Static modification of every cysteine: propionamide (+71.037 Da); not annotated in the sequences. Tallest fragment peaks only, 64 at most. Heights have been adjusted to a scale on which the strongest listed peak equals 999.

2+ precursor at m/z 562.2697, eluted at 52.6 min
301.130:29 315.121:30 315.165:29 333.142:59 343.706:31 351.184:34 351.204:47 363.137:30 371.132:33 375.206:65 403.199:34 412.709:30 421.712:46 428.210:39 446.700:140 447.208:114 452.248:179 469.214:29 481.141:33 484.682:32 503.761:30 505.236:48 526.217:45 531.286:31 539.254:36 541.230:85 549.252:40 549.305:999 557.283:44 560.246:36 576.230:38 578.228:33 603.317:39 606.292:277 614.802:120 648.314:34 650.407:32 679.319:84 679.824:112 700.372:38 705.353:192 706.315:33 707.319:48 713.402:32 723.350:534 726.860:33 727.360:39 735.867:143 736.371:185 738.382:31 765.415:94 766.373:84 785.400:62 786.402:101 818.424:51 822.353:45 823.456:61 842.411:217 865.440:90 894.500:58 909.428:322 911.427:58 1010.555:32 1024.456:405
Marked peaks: y3 (351.20) | internal PTGF (403.20) | y7-NH3++ (446.70) | y4 (452.25) | y5-H2O (531.29) | y5 (549.31) | y6-NH3 (706.32) | y6 (723.35) | y7 (909.43) | y8 (1024.46)
Hits:
1. VDWCPTGFK: 99%
Modified residues: only the fixed ones | Chemical formula: C52H74N12O14S | Bond coverage: 6 of 8 | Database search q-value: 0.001 | Precursor neutral mass: 1122.525 Da | Peptide ends: one end was not made by the enzyme | Order not shown by the fragments: G7-K9

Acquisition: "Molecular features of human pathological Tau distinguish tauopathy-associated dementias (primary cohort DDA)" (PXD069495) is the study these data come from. Sample organism: Homo sapiens. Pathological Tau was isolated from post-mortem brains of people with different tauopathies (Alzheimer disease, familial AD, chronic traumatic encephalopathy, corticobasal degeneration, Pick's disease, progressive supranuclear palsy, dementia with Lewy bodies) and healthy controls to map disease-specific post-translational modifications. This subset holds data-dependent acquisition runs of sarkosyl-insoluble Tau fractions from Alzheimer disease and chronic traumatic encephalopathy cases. Sample conditions: material: cerebral cortex; clinical group: Alzheimer disease; extract: sarkosyl-insoluble fraction. Digestion protease: trypsin. Tandem mass spectra were obtained on timsTOF Pro.